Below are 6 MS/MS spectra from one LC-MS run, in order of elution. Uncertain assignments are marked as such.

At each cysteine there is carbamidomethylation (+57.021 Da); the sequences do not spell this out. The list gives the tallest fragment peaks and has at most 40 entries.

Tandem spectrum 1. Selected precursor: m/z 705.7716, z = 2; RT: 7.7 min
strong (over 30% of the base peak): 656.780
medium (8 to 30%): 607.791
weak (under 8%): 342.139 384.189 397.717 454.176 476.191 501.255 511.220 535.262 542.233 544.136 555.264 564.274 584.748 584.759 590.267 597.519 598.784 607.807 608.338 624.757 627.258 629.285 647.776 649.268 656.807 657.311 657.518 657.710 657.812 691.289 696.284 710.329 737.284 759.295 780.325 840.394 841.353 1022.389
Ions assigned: 501.255: y9-H3PO4^2+, 584.748: y10-H3PO4^2+, 342.139: b4-H3PO4, 555.264: b6-H3PO4, 656.780: prec-H3PO4^2+
Matches:
1) SGS(ph)QGRTDS(ph)VEK: uncertain, 60%
2) SGS(ph)QGRT(ph)DSVEK: outside chance, 20%
3) S(ph)GSQGRTDS(ph)VEK: outside chance, 5%
These differ only in where the modification sits.
Protein's organism: Homo sapiens

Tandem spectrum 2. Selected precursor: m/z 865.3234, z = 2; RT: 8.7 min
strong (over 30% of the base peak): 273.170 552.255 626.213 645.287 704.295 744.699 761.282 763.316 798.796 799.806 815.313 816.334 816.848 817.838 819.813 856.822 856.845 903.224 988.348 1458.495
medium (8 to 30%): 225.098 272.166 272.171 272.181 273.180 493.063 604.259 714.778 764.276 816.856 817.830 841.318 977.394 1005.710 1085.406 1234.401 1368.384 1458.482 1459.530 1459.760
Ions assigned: 272.171: y2 +PR, 645.287: y5 +EED, 225.098: b2 +HS, 626.213: b5 +S(ph)PH, 1458.482: b12, 704.295: y12-H3PO4^2+, 816.334: prec-H3PO4^2+, 856.822: prec-NH3^2+
Matches:
1) HSS(ph)PHQSEDEEDPR: favoured, 70%
2) HSSPHQS(ph)EDEEDPR: outside chance, 15%
These differ only in where the modification sits.
Protein's organism: Homo sapiens

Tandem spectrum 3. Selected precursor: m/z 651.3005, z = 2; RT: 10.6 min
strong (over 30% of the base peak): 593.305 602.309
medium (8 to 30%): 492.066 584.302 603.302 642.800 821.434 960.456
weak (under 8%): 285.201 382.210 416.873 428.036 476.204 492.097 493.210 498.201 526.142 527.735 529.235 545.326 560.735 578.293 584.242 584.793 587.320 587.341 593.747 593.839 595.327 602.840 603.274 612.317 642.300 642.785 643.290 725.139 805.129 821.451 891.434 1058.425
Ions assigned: 498.201: y4, 285.201: b2 +RK, 891.434: b7, 1058.425: b8 +S(ph), 960.456: b8-H3PO4, 602.309: prec-H3PO4^2+, 642.300: prec-H2O^2+, 642.785: prec-NH3^2+, 642.800: prec-H2O^2+ iso1, 643.290: prec-NH3^2+ iso1
Matches:
1) RKEENFSS(ph)PK: probable, 85%
Explained intensity: 31%; Bond coverage: 4 of 9; Protein's organism: Homo sapiens; Residues whose order the peaks leave open: R1-K2, E3-F6, P9-K10

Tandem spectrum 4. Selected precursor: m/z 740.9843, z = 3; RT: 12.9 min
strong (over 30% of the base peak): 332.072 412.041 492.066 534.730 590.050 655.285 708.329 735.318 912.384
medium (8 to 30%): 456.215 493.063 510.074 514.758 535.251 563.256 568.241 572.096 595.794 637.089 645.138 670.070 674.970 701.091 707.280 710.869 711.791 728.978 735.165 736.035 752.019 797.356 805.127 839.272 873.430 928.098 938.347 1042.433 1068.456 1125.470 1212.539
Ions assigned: 1068.456: y9, 534.730: y9^2+, 1125.470: y10 +G, 563.256: y10^2+, 1212.539: y11 +S, 655.285: y12^2+ +P, 1042.433: y20^2+, 912.384: b9, 873.430: y8-H3PO4, 568.241: b12-H2O^2+, 708.329: prec-H3PO4^3+, 735.318: prec-NH3^3+
Matches:
1) HSTPSNSSNPSGPPSPNS(ph)PHR: favoured, 65%
2) HSTPSNSSNPSGPPS(ph)PNSPHR: outside chance, 25%
These differ only in where the modification sits.
Protein's organism: Homo sapiens

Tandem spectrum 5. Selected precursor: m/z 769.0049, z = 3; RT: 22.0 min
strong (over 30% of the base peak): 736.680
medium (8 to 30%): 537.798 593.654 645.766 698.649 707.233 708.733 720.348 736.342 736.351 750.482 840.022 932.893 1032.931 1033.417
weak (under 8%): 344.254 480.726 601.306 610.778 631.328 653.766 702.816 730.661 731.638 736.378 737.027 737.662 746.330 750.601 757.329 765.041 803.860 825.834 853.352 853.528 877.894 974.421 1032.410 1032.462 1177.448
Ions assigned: 631.328: y5, 480.726: y8^2+ +AEE, 645.766: y10^2+ +YS(ph), 1032.410: y17^2+, 803.860: y14-H3PO4^2+, 932.893: y16-H3PO4^2+, 736.342: prec-H3PO4^3+
Matches:
1) LKTEEGEIDYS(ph)AEEGENRR: probable, 90%
Explained intensity: 15%; Bond coverage: 4 of 18; Protein's organism: Homo sapiens; Residues whose order the peaks leave open: L1-K2, T3-D9, Y10-S11, A12-E14, G15-R19

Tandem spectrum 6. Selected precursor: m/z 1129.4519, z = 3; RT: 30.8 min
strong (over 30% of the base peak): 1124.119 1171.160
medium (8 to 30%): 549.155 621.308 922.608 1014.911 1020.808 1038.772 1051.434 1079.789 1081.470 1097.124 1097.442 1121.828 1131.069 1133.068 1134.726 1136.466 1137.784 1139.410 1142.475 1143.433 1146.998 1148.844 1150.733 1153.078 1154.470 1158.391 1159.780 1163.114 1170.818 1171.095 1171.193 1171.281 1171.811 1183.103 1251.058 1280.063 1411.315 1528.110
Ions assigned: 1081.470: y18^2+, 1528.110: y26^2+, 1136.466: y19-H2O^2+
Matches:
1) ESDSDS(ph)EGPIQYRDEEDEDESYQSALANK: outside chance, 15%
2) ESDSDSEGPIQYRDEEDEDESYQS(ph)ALANK: outside chance, 15%
3) ESDS(ph)DSEGPIQYRDEEDEDESYQSALANK: outside chance, 10%
4) ESDSDSEGPIQYRDEEDEDES(ph)YQSALANK: outside chance, 10%
These differ only in where the modification sits.

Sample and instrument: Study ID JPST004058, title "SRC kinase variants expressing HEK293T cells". The sample under study is from Homo sapiens. Sample details: strain: HEK293T; material: cell lysate; extract: TiO2 phosphopeptide enrichment; genotype: GFP only (control). The peptides come from proteins digested with trypsin.